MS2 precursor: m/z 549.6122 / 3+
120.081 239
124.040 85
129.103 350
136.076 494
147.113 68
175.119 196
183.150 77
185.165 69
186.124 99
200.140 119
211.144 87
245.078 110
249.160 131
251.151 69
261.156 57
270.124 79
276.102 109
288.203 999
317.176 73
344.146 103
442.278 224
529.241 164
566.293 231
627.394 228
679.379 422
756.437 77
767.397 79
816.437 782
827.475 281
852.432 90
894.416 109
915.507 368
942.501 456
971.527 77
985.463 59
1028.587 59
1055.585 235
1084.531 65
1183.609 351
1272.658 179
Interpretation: AGM(ox)VDEIVHLYDIR (confidence 0.99)
Formula: C72H115N19O23S; Calculated monoisotopic mass: 1645.8134 Da; Matched intensity: 54%; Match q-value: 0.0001
Peak identities: 175.119 = y1, 288.203 = y2, 566.293 = y4, 679.379 = y5, 816.437 = y6, 915.507 = y7, 1028.587 = y8, 1272.658 = y10, 276.102 = b3, 767.397 = b8-CH4SO, 245.078 = internal DE, 251.151 = internal HL, 344.146 = internal VDE, 529.241 = internal HLYD, 136.076 = imm. Y
Probable co-eluting peptide: EWYIIDAEGKPLGR, charge 3, m/z 549.62; its peaks: 442.278 = y4, 627.394 = y6, 756.437 = y7, 827.475 = y8, 942.501 = y9, 1055.585 = y10

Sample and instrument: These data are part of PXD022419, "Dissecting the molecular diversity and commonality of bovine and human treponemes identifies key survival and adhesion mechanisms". Sample conditions: organism: Treponema phagedenis; material: cell pellet. Proteins were subjected to digestion with trypsin. The spectra were recorded on Q Exactive.